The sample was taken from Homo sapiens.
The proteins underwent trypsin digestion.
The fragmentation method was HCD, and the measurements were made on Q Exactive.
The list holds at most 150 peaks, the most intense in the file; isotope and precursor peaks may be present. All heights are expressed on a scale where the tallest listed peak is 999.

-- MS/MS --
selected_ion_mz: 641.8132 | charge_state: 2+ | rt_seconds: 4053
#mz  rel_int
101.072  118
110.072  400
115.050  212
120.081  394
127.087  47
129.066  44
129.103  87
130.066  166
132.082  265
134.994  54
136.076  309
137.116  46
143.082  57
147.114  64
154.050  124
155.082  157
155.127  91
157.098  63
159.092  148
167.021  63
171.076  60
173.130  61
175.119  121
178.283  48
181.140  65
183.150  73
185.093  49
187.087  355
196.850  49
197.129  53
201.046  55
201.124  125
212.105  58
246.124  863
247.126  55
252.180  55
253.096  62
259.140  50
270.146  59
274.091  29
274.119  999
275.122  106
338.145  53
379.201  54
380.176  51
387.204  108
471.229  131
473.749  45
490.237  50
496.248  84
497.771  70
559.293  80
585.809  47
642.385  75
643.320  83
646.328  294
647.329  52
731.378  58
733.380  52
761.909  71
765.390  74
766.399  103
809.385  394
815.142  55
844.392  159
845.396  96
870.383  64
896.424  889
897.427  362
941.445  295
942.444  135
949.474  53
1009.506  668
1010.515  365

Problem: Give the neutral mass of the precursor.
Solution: 1281.612 Da, obtained as 2 × (m/z − 1.00728).

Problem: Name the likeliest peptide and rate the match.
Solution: {"SWLSYSYQSR(+6.02)": "high, 99%"}

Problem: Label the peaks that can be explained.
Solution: b2 = 274.12, y7 = 896.42, a2 = 246.12, y8 = 1009.51, y6 = 809.39, y8 iso1 = 1010.52, y7 iso1 = 897.43, imm Y = 136.08, y5 = 646.33, imm W = 159.09, int(LS) = 201.12, imm Q = 101.07, b3 = 387.20, b2 iso1 = 275.12, y8-18^2 = 496.25, y4 = 559.29, y1 = 181.14, int(LS-28) = 173.13, a2 iso1 = 247.13, y3-17 = 379.20, y5 iso1 = 647.33

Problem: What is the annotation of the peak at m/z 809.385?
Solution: That peak, m/z 809.385, is y6: the last 6 residues (YSYQSR), charge 1+.

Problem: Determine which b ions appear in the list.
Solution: b2 and b3.

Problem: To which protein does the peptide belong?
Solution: Splicing factor 3B subunit 3 (SF3B3, Q15393), residues 719 to 728.

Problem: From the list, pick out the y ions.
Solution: y1, y4, y5, y6, y7 and y8.